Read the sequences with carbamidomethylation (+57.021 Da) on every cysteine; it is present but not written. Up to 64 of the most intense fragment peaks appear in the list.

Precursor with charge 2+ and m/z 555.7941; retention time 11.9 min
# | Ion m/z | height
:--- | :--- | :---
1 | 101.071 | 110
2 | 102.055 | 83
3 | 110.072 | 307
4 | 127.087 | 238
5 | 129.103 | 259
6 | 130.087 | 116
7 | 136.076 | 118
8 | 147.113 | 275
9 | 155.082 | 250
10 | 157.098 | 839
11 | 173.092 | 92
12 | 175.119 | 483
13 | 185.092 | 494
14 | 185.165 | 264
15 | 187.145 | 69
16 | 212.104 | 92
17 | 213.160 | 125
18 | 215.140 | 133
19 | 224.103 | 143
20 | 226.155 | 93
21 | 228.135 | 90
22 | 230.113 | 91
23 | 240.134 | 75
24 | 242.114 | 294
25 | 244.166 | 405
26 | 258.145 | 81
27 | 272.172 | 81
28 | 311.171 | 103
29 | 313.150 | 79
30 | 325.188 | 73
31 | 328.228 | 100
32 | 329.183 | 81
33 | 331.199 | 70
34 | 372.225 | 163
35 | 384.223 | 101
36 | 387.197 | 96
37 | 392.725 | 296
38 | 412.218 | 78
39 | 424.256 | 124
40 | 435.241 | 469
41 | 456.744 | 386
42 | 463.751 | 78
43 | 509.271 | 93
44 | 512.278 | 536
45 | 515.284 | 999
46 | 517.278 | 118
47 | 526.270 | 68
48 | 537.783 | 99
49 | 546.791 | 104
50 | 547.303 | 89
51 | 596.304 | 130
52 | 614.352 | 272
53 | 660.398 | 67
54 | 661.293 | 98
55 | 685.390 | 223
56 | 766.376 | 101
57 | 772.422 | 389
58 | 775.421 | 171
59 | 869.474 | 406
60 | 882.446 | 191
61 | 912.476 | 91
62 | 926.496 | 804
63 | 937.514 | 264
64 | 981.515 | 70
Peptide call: SPGPSAVPSSPK, high, 99%
PTMs: none | Mass error: +1.8 ppm | Backbone bonds with an ion: 10 of 11 | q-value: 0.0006 | Protein match: BAG family molecular chaperone regulator 3 (BAG3, O95817) | Neutral mass: 1109.574 Da | Termini: one end was not made by the enzyme
Interpreted peaks: y1 = 147.113 | y2 = 244.166 | y3 = 331.199 | y5 = 515.284 | y6 = 614.352 | y7 = 685.390 | y8 = 772.422 | y9 = 869.474 | y9^2 = 435.241 | y10 = 926.496 | y10^2 = 463.751 | y11^2 = 512.278 | b2 = 185.092 | b3 = 242.114 | b7 = 596.304 | y1-H2O = 129.103 | y1-NH3 = 130.087 | y2-H2O = 226.155 | b3-H2O = 224.103 | a2 = 157.098 | prec-H2O^2 = 546.791 | int PG-CO = 127.087 | int PG = 155.082 | int SAV-H2O = 240.134 | int SAV = 258.145 | int GPSA = 313.150 | int PGPSAV = 509.271

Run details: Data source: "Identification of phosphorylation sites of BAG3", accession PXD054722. The material is from Homo sapiens. Conditions of this sample: strain: HEK293; material: cells; genotype: BAG3-FLAG + empty Myc vector; extract: anti-FLAG immunoprecipitate, BAG3 gel band, trypsin digest. The proteins underwent trypsin digestion. For these measurements the instrument was Q Exactive and fragmentation was done by HCD.